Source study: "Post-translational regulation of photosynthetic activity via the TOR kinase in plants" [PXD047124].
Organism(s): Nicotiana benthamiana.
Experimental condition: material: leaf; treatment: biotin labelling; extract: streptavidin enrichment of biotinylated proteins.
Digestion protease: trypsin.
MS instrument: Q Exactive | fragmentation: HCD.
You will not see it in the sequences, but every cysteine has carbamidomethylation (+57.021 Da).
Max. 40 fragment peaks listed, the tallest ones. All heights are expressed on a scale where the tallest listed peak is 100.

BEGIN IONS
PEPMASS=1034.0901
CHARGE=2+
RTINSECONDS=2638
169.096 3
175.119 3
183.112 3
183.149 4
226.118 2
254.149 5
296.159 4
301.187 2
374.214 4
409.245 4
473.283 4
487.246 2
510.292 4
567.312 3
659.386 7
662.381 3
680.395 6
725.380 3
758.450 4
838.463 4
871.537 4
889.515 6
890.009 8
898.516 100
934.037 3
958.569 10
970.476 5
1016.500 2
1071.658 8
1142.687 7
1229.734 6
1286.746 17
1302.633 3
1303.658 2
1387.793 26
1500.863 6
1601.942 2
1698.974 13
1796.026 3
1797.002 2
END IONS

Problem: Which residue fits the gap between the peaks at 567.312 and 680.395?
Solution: The interval measures 113.083 and matches leucine or isoleucine (L/I), residue mass 113.084.

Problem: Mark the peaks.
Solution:
  169.096 int. AP
  175.119 y1
  183.112 b2-H2O
  254.149 b3-H2O
  296.159 int. PPT
  374.214 y3
  409.245 int. PPTL
  473.283 y4
  510.292 int. PPTLT
  567.312 b6
  659.386 y6
  662.381 b7-H2O
  680.395 b7
  758.450 y7
  838.463 b9
  871.537 y8
  889.515 y18-H2O^2
  890.009 y18-NH3^2
  898.516 y18^2
  934.037 y19^2
  958.569 y9
  1071.658 y10
  1142.687 y11
  1229.734 y12
  1286.746 y13
  1387.793 y14
  1500.863 y15
  1601.942 y16
  1698.974 y17
  1796.026 y18

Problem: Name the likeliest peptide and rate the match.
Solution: LSAPPTLTGSAISLVSVVQAR
Estimated probability: 99%

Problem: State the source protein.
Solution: Dolichyl-diphosphooligosaccharide--protein glycosyltransferase 48 kDa subunit (LOC104248945, A0A1U7YNN8, Nicotiana sylvestris), residues 218 to 238 (not unique: other genes encoding it, 2).

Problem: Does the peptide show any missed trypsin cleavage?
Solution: Missed sites: 0.

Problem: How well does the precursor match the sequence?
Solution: Since the calculated m/z is 1034.0941, the error works out to -3.8 ppm.